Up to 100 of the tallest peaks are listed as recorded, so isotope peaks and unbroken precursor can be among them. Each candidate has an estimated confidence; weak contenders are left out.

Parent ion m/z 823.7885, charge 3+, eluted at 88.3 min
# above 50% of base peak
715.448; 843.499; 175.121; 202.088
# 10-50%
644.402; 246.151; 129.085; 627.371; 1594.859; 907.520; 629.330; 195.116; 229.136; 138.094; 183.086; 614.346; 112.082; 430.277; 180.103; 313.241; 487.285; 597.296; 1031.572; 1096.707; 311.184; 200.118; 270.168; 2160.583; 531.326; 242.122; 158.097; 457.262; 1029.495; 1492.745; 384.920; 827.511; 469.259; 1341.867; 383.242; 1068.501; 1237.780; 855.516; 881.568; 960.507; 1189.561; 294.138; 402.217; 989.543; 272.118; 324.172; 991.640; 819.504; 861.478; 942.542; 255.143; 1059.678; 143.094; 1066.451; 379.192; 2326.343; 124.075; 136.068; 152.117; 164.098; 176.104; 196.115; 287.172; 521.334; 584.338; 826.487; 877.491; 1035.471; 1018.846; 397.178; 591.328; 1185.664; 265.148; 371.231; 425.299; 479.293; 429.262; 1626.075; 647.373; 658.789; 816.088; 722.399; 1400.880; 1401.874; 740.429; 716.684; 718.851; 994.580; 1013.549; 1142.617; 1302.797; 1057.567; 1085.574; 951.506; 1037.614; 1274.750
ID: SNLEAVKISLIDEDVQAITALAR
ID confidence: 90%
Other possibilities: none
PTMs: none
Elemental formula: C107H185N29O37
Error: -2.0 ppm
Bonds covered: 8 of 22
Protein: Aldo/keto reductases, related to diketogulonate reductase (Cgl0525, Q8NSZ0)
Position in protein: 231-253
Protein's organism: Corynebacterium glutamicum
Measured neutral mass: 2468.344 Da
Assigned peaks: 715.45 -> y(7); 843.50 -> y(8); 175.12 -> y(1); 644.40 -> y(6); 246.15 -> y(2); 627.37 -> y(6)-NH3; 430.28 -> y(4); 597.30 -> b(6)-NH3; 531.33 -> y(5); 942.54 -> b(9); 287.17 -> a(3); 826.49 -> y(8)-NH3; 1037.61 -> b(10)-H2O

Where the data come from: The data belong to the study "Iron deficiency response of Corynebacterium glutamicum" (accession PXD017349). The sample under study is from Corynebacterium glutamicum ATCC 13032. Sample conditions: strain: ATCC 13032; genotype: wild type; material: cells; medium: glucose minimal medium; time: late exponential phase; treatment: regular iron; dose: 36 µM iron. Protease: trypsin. The mass spectrometer used for acquisition was TripleTOF 6600.